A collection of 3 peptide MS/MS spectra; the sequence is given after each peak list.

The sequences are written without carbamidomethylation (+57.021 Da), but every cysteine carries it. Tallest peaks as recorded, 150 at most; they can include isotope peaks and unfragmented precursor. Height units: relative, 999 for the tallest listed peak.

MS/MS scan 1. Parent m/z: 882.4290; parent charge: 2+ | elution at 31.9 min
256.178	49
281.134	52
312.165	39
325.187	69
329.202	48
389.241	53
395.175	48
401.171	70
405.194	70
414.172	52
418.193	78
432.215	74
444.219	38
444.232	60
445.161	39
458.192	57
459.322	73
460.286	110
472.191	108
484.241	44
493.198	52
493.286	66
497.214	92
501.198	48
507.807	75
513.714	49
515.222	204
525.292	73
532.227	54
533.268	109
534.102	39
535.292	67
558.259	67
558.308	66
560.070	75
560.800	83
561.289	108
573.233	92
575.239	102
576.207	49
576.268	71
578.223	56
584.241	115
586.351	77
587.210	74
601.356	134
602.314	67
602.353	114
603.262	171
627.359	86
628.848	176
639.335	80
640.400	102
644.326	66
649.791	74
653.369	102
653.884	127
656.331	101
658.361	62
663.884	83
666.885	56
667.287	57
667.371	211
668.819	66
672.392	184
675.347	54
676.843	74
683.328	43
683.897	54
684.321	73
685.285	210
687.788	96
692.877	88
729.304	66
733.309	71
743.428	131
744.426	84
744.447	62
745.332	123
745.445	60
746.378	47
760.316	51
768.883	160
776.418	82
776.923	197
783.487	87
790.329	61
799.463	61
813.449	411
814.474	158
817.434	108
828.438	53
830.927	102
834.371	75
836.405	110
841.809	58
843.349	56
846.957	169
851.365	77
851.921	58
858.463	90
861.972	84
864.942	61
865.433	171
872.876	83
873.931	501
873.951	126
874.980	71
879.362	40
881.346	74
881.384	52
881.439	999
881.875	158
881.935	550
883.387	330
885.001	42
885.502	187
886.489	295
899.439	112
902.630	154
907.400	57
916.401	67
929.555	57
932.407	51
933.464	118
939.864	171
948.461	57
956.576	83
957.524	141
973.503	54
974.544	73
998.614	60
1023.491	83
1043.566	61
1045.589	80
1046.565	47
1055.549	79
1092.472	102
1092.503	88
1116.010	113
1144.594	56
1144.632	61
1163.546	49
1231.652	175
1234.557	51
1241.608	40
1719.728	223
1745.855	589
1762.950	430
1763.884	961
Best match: TSDGATSTSAAAAAAAAAAAR [0.90]
Bond coverage: 9 of 20
Neutral mass: 1762.843 Da
Residues the ladder does not order: T1-T6, S9-A10, A16-R21
Fragment ions: b5-H2O (414.172); b6-H2O (515.222); y7 (601.356); y8 (672.392); y9 (743.428); y9 isotope (744.426); b9-H2O (790.329); y10 (814.474); parent-NH3++ (873.931); y11 (885.502); b11-H2O (932.407); y13 (1043.566); b13 (1092.472); y14 (1144.632); b14 (1163.546); y15 (1231.652); b15 (1234.557); parent (1763.884)

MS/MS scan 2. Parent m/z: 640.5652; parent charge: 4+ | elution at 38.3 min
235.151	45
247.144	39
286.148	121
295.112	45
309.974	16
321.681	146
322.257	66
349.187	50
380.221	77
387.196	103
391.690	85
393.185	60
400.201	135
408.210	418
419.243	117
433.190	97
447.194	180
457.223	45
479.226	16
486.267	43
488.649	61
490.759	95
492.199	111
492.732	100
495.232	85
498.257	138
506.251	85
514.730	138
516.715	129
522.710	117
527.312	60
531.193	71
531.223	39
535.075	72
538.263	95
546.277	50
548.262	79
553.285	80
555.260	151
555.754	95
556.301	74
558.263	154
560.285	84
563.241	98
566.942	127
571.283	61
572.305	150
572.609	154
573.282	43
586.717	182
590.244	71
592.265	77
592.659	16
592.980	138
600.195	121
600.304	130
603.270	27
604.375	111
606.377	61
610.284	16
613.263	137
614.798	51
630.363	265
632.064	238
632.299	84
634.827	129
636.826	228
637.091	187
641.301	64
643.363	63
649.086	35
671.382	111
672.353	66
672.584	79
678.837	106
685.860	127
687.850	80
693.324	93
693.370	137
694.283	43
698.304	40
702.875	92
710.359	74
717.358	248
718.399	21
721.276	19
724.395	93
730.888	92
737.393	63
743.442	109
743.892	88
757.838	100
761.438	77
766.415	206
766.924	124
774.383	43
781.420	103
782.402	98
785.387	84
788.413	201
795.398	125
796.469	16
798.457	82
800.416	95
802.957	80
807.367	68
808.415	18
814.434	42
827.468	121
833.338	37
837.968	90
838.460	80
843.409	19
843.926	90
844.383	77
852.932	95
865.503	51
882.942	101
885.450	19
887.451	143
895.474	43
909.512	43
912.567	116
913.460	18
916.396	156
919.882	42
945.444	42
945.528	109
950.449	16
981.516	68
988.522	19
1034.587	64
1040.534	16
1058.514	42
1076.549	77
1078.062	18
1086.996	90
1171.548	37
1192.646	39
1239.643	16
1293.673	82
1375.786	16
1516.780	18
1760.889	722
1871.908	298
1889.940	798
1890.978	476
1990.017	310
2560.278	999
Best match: RNHYVEGGDAGNRENFINELVR [0.90]
Bond coverage: 10 of 21
Neutral mass: 2558.232 Da
Residues the ladder does not order: R1-H3, G11-F16, N18-E19, L20-R22
Fragment ions: b4++ (286.148); a3 (380.221); b6-NH3++ (391.690); b6++ (400.201); b3 (408.210); b8++ (457.223); b9++ (514.730); b4 (571.283); y5 (630.363); y10-NH3++ (636.826); y11-H2O++ (693.370); y12++ (730.888); y6 (743.442); y13++ (766.415); y15-NH3++ (843.926); y19++ (1076.549); b19++ (1086.996); y16 (1760.889); y17-H2O (1871.908); y17 (1889.940)

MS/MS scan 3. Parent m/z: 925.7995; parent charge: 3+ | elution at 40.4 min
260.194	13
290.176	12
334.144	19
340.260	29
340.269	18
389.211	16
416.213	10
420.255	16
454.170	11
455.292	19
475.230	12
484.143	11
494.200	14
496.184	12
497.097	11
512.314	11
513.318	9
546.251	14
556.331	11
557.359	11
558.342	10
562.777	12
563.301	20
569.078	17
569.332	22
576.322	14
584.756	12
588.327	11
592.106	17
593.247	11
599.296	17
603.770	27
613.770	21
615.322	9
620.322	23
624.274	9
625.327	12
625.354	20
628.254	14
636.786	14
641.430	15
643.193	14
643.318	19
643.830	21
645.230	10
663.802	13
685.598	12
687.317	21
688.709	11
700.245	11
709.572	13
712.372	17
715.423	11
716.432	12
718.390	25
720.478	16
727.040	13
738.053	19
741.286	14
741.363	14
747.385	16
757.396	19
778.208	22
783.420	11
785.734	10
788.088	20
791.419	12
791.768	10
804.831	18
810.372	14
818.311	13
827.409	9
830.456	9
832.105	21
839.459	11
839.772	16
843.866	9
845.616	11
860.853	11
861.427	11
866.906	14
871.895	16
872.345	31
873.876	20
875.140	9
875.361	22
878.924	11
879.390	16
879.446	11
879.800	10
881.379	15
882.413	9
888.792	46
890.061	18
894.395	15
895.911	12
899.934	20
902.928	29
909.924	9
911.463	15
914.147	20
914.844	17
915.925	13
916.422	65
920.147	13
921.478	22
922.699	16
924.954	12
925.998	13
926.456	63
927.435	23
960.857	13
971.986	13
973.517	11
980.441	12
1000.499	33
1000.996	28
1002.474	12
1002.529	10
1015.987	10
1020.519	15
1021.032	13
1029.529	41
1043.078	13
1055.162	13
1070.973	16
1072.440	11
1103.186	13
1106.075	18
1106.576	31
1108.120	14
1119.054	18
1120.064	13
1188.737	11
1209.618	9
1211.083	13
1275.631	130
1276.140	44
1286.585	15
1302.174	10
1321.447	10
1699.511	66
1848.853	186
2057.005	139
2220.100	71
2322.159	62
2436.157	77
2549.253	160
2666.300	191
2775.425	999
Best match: IIIDTYGGWGAHGGGAFSGKDPTKVDR [0.90]
Bond coverage: 11 of 26
Neutral mass: 2774.377 Da
Residues the ladder does not order: W9-A16, F17-K20, P22-K24, V25-R27
Fragment ions: b3 (340.260); y3 (389.211); b4 (455.292); b5 (556.331); y11++ (625.327); y6 (715.423); y7 (830.456); parent-NH3+++ (920.147); y19++ (971.986); y20++ (1000.499); y20++ isotope (1000.996); y21 (2057.005); y22 (2220.100); y24 (2436.157); y25 (2549.253)

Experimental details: The sample under study is from Arabidopsis thaliana. Sample conditions: material: seedlings; time: 10 days; extract: anti-GFP immunoprecipitation. The proteins had been digested by trypsin. Setup: timsTOF Pro, CID.